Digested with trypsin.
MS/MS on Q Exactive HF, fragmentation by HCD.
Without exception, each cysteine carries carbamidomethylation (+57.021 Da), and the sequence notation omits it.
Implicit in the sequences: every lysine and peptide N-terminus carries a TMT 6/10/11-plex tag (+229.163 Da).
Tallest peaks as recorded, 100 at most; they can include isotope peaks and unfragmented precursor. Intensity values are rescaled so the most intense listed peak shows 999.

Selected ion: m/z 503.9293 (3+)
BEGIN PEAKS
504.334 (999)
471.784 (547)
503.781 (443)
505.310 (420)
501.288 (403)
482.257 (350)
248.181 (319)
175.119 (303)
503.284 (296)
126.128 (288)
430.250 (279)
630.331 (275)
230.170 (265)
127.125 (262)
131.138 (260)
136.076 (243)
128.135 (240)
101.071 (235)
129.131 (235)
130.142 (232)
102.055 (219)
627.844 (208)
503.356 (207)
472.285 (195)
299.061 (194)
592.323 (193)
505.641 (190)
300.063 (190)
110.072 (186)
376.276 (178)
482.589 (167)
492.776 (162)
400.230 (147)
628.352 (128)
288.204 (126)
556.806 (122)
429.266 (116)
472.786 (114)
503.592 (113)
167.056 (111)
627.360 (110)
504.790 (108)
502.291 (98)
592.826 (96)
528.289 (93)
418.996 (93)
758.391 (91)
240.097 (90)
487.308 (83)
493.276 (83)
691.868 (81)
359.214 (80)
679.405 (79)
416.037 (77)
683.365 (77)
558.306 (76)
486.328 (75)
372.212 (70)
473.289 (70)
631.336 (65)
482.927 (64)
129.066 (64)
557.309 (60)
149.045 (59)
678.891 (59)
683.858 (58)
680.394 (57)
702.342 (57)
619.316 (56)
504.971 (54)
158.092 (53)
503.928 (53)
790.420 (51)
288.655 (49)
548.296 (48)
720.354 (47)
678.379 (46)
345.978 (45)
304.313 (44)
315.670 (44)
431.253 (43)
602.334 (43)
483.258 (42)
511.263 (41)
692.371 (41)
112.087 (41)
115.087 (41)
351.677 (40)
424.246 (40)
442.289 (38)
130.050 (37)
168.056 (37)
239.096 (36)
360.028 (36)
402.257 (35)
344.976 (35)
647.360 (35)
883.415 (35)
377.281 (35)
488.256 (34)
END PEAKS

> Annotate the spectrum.
101.071 immonium Q; 112.087 immonium R-NH3; 126.128 tag reporter; 127.125 tag reporter; 128.135 tag reporter; 129.131 tag reporter; 130.142 tag reporter; 131.138 tag reporter; 136.076 immonium Y; 158.092 y(1)-NH3; 175.119 y(1); 230.170 cleaved tag; 400.230 y(3); 429.266 b(3); 503.928 prec+++; 511.263 y(4)-NH3; 528.289 y(4); 627.360 y(5); 702.342 b(6)-H2O; 720.354 b(6); 790.420 y(6); 883.415 b(7)

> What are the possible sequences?
AAGM[+15.9949]GSYVQPQR
Conf.: 0.99

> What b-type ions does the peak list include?
b3, b6 and b7.

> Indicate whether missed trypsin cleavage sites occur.
Missed cleavages: none.

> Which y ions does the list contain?
y1, y3, y4, y5 and y6.